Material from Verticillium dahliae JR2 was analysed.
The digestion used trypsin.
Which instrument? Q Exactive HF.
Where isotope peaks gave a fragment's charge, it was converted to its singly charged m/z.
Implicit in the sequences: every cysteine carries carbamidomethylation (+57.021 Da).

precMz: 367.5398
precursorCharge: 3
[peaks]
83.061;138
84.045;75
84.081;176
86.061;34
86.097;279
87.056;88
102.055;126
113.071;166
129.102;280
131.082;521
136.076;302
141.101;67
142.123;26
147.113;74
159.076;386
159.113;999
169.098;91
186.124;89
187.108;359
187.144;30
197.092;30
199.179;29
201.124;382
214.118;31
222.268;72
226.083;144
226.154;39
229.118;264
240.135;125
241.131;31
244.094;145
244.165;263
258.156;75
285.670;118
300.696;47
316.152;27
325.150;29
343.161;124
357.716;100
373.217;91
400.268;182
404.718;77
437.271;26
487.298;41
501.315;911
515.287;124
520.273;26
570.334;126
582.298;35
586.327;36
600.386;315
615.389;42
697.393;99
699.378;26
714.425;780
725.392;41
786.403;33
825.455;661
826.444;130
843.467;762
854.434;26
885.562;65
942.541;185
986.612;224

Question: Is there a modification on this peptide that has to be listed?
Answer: None to report.

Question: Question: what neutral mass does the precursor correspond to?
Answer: M = (m/z − 1.00728) × 3 = 1099.598 Da.

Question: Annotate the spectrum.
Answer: 147.113 -> y1; 244.165 -> y2; 400.268 -> y3; 501.315 -> y4; 600.386 -> y5; 300.696 -> y5++; 714.425 -> y6; 357.716 -> y6++; 843.467 -> y7; 942.541 -> y8; 515.287 -> y9++; 159.076 -> b2; 129.102 -> y1-H2O; 226.154 -> y2-H2O; 697.393 -> y6-NH3; 825.455 -> y7-H2O; 826.444 -> y7-NH3; 240.135 -> b3-H2O; 131.082 -> a2; 159.113 -> internal SV-CO; 169.098 -> internal SV-H2O; 186.124 -> internal NV-CO; 187.108 -> internal SV; 201.124 -> internal VT; 214.118 -> internal NV; 226.083 -> internal EN-H2O; 229.118 -> internal VE; 244.094 -> internal EN; 258.156 -> internal TR; 316.152 -> internal SVE; 325.150 -> internal VEN-H2O; 343.161 -> internal VEN; 84.045 -> Imm-E-H2O; 84.081 -> Imm-K-NH3; 87.056 -> Imm-N; 102.055 -> Imm-E

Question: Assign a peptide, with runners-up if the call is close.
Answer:
#1 ASVENVTRPK, probability 0.99

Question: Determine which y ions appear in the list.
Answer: y1, y2, y3, y4, y5, y6, y7, y8 and y9.

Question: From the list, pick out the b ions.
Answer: b2.

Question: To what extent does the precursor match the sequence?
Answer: Since the calculated m/z is 367.5401, the error works out to -0.9 ppm.